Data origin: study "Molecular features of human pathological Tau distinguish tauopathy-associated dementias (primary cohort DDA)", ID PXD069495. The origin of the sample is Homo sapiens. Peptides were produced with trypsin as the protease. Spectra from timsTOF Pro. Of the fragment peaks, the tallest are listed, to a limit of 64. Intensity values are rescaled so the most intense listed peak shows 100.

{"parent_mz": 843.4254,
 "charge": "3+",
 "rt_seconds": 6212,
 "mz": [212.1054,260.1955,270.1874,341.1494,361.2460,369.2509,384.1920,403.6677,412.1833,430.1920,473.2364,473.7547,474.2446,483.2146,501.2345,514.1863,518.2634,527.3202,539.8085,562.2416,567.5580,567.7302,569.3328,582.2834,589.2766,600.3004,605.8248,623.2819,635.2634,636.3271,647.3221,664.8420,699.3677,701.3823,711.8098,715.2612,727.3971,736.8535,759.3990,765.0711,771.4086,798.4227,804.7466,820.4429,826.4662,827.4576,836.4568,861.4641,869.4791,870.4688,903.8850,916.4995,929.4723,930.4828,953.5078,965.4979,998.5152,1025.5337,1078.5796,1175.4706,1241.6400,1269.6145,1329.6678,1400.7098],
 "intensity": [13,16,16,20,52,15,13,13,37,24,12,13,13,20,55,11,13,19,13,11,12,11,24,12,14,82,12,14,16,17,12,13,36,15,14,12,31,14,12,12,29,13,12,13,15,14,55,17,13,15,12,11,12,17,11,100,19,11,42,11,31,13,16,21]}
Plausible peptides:
#1 DGVSAAVVVAEMASYLETM[+15.9949]NITLK (confidence 99%)
Mods: oxidation on M19; Calculated monoisotopic mass: 2527.2550 Da; Bond coverage: 14 of 23; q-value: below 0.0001; Species: Homo sapiens; Neutral mass: 2527.254 Da; Residues whose order the peaks leave open: D1-A5, M12-A13, T18-I21, L23-K24
Identified fragments: 260.1955: y2 | 341.1494: b4-18 | 361.2460: y3 | 369.2509: internal-AVVV | 412.1833: b5-18 | 430.1920: b5 | 473.2364: a6 | 474.2446: y8-18(2+) | 483.2146: b6-18 | 501.2345: b6 | 582.2834: b7-18 | 600.3004: b7 | 664.8420: y11(2+) | 699.3677: b8 | 798.4227: b9 | 836.4568: y7 | 869.4791: b10 | 965.4979: y8 | 998.5152: b11 | 1078.5796: y9 | 1241.6400: y10 | 1269.6145: b14-18